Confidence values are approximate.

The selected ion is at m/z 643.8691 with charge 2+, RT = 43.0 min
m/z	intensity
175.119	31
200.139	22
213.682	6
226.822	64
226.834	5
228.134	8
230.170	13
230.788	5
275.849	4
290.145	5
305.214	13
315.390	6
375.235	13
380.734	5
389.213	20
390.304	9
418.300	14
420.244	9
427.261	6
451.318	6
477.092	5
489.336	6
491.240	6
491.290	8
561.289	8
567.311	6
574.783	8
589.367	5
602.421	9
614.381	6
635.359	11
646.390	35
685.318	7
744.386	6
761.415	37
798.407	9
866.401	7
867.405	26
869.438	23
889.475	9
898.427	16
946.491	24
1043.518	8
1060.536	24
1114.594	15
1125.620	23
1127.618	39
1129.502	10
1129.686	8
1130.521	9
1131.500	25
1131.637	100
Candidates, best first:
- (tmtpro)-IAIGHGQMR (99%)
Modified residues: a TMTpro tag on the N-terminus
Chemical formula: C49[13C]7H96N16[15N]2O14S
Calculated mass: 1285.7250 Da
Matched intensity: 19%
Backbone bonds with an ion: 7 of 8
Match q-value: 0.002
Observed mass: 1285.724 Da
Order not fixed by the main ion series: G4-H5
Fragment ions:
175.119	y(1)
869.438	y(8)
418.300	b(1)
305.214	whole tag
635.359	prec-NH3++
602.421	b(3)
798.407	y(7)
390.304	a(1)
491.290	b(7)++
685.318	y(6)
427.261	b(6)++
491.240	y(4)
489.336	b(2)

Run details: Enzymatic digestion was performed using trypsin. The spectra were recorded on Orbitrap Fusion Lumos.